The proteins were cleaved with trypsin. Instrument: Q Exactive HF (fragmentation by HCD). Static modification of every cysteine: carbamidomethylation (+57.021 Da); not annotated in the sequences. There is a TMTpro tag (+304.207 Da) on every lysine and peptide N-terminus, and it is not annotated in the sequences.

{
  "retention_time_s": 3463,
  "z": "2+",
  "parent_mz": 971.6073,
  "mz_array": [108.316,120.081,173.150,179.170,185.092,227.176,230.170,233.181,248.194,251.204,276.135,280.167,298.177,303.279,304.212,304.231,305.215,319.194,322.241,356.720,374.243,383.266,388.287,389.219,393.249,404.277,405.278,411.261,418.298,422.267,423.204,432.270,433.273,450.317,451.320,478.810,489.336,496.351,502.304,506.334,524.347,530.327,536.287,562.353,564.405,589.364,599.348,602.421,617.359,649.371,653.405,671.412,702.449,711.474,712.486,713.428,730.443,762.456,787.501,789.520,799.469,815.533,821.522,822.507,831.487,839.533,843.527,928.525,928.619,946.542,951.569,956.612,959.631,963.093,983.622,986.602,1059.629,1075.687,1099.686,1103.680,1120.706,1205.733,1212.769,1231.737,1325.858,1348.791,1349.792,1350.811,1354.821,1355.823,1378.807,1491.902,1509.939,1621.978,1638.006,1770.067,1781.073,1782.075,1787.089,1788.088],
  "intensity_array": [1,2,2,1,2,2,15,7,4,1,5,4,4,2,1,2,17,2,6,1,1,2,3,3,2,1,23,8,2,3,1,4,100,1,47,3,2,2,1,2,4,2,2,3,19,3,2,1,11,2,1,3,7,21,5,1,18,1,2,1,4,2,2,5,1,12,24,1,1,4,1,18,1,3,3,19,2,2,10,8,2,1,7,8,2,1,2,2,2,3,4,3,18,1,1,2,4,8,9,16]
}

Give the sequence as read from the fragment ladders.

Precursor at m/z 971.6073 and 2+, hence neutral mass 1941.200 Da.

y ladder, starting at 19.018 for water plus a proton, read from the C-terminus:
y1 451.320: +432.302 = K(+304.21)
y2 564.405: +113.085 = L/I
y3 711.474: +147.069 = F
y4 839.533: +128.059 = Q
y5 986.602: +147.069 = F
y6 1099.686: +113.084 = L/I
y7 1212.769: +113.083 = L/I
y8 1325.858: +113.089 = L/I
y10 1509.939: +184.081 = possibly P + S (order not shown)
Last y -> MH+ (whole peptide): 432.27 = Q with the terminal +304.21

b series read N-terminus first; origin at a proton (1.007):
b1 433.273: +432.266 = Q with the terminal +304.21
b2 530.327: +97.054 = P
b3 617.359: +87.032 = S
b4 730.443: +113.084 = L/I
b5 843.527: +113.084 = L/I
b6 956.612: +113.085 = L/I
b7 1103.680: +147.068 = F
b8 1231.737: +128.057 = Q
b9 1378.807: +147.070 = F
b10 1491.902: +113.095 = L/I
From: last b ion; to: whole peptide (MH+ - H2O); difference: 432.29 = K(+304.21)

matched_peptide = QPSILLFQFIK; calculated_mass = 1941.195 Da. The steps do not tell L from I, so the letters chosen there are not shown by the ladders.

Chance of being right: 0.99
Assignments: 120.081 imm(F), 185.092 int PS, 227.176 int IL, 276.135 int FQ, 280.167 int PSI-H2O, 298.177 int PSI, 305.215 cleaved tag, 374.243 int LLF, 389.219 int LFQ, 405.278 a1, 411.261 int PSIL, 423.204 int FQF, 433.273 b1, 451.320 y1, 502.304 int LLFQ, 524.347 int PSILL, 530.327 b2, 536.287 int LFQF, 564.405 y2, 589.364 a3, 599.348 b3-H2O, 617.359 b3, 671.412 int PSILLF, 702.449 a4, 711.474 y3, 730.443 b4, 815.533 a5, 821.522 y4-H2O, 822.507 y4-NH3, 839.533 y4, 843.527 b5, 928.619 a6, 956.612 b6, 963.093 precursor-NH3++, 986.602 y5, 1075.687 a7, 1099.686 y6, 1103.680 b7, 1212.769 y7, 1231.737 b8, 1325.858 y8, 1350.811 a9, 1378.807 b9, 1491.902 b10, 1509.939 y10